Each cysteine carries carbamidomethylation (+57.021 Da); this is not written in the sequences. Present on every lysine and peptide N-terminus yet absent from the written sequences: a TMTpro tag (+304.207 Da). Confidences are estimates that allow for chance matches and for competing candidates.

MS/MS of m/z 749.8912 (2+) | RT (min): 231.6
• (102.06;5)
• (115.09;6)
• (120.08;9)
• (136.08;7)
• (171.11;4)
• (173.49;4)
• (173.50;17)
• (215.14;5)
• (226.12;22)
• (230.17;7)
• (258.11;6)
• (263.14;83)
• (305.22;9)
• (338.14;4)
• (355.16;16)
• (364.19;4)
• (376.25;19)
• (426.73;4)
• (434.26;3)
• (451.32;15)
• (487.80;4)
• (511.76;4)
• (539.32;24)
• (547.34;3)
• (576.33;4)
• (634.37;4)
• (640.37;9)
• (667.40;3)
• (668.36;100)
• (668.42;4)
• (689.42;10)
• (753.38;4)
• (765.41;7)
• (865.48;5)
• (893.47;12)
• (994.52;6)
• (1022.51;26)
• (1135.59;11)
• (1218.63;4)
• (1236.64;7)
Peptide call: AYEPQELTPF
Estimated confidence: 99%
Modifications: only the fixed ones | Calculated mass: 1497.7676 Da | Mass error: +0.2 ppm | Share of listed intensity explained: 79% | Bonds covered: 8 of 9 | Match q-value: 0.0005 | Protein: Tubulin-specific chaperone D (Tbcd, Q8BYA0) | Neutral mass: 1497.768 Da | Specificity: one end was not made by the enzyme
Ion assignments:
102.06,immonium E
120.08,immonium F
136.08,immonium Y
215.14,LT internal
226.12,PQ internal
258.11,QE internal
263.14,y_2
305.22,intact tag
355.16,EPQ internal
364.19,y_3
376.25,b_1
539.32,b_2
640.37,a_3
668.36,b_3
765.41,b_4
865.48,a_5
893.47,b_5
994.52,a_6
1022.51,b_6
1135.59,b_7
1218.63,b_8-H2O
1236.64,b_8

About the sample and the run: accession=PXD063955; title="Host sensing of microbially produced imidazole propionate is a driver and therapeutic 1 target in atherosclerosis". Sampled organism(s): Mus musculus. The proteins underwent trypsin digestion. Recorded with HCD fragmentation (instrument: Orbitrap Fusion).